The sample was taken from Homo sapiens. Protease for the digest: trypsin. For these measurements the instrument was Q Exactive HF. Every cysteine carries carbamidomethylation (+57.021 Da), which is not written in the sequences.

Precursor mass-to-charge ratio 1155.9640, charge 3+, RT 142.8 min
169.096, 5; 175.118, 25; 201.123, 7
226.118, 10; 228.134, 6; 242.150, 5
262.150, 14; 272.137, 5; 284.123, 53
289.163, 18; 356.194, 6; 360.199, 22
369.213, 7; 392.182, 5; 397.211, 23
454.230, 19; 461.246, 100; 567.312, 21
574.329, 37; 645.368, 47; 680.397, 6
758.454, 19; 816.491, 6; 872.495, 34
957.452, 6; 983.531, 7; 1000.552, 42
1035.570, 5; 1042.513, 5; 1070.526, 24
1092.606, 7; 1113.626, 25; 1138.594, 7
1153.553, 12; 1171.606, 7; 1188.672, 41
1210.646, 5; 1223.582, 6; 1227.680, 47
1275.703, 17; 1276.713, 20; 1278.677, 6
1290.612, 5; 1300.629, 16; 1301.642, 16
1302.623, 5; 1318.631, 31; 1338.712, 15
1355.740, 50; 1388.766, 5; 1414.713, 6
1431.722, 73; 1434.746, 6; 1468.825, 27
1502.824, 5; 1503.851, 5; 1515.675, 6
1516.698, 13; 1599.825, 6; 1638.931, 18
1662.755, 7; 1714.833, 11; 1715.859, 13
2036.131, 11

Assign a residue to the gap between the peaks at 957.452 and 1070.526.
Taking the difference yields 113.074, in agreement with leucine or isoleucine (L/I), residue mass 113.084.

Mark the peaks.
[(175.118, "y1"), (289.163, "y2"), (360.199, "y3"), (461.246, "y4"), (574.329, "y5"), (645.368, "y6"), (758.454, "y7"), (872.495, "y8"), (1000.552, "y9"), (1113.626, "y10"), (1227.680, "y11"), (1355.740, "y12"), (1468.825, "y13"), (1638.931, "y15"), (392.182, "b3"), (957.452, "b8"), (1070.526, "b9"), (1318.631, "b11"), (1431.722, "b12"), (1599.825, "b14"), (1714.833, "b15"), (272.137, "y2-NH3"), (983.531, "y9-NH3"), (1210.646, "y11-NH3"), (1338.712, "y12-NH3"), (1153.553, "b10-H2O"), (1300.629, "b11-H2O"), (1414.713, "b12-NH3"), (169.096, "int(PA)"), (201.123, "int(LS)"), (228.134, "int(NL)"), (242.150, "int(LQ)"), (284.123, "int(PAD)"), (356.194, "int(LQN)"), (397.211, "int(LPAD)"), (454.230, "int(PADIG)"), (567.312, "int(PADIGL)"), (1301.642, "b11-H2O M+1")]

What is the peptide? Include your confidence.
YLDLSHNNLTFLPADIGLLQNLQNLAITANR
Certainty: confident

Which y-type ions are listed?
y1, y2, y3, y4, y5, y6, y7, y8, y9, y10, y11, y12, y13 and y15.

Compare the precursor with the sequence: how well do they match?
m/z calculated: 1155.9545. Resulting error: +8.2 ppm.

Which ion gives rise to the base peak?
The ion observed at m/z 461.246 is y4. It represents the last 4 residues (TANR), charge 1+.